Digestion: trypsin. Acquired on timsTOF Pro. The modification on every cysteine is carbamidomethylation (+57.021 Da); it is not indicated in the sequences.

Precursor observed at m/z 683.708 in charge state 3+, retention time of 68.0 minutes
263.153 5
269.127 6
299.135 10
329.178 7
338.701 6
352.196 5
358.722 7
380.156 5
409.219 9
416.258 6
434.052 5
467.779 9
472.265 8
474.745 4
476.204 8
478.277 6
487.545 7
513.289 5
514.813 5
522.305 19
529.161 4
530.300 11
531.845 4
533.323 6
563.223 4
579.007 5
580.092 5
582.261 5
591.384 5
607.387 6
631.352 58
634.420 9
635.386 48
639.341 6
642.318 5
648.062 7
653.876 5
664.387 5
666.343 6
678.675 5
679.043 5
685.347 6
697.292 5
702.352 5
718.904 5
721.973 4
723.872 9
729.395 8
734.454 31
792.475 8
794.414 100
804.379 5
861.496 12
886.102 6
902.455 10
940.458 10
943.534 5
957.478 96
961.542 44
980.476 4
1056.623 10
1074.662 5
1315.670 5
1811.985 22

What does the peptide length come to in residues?
18 amino acid residues.

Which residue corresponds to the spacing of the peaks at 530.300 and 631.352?
The difference is 101.052, which corresponds to threonine (T), residue mass 101.048.

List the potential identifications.
TIHGLLVGSTIYYTNIQR (high, 99%)

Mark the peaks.
b3 at 352.196 | b7-H2O++ at 358.722 | b4 at 409.219 | y3 at 416.258 | b5 at 522.305 | y4 at 530.300 | y5 at 631.352 | b6 at 635.386 | b7 at 734.454 | y6 at 794.414 | y7-NH3 at 940.458 | y7 at 957.478 | b10-H2O at 961.542 | y11 at 1315.670

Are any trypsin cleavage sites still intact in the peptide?
Missed sites: 0.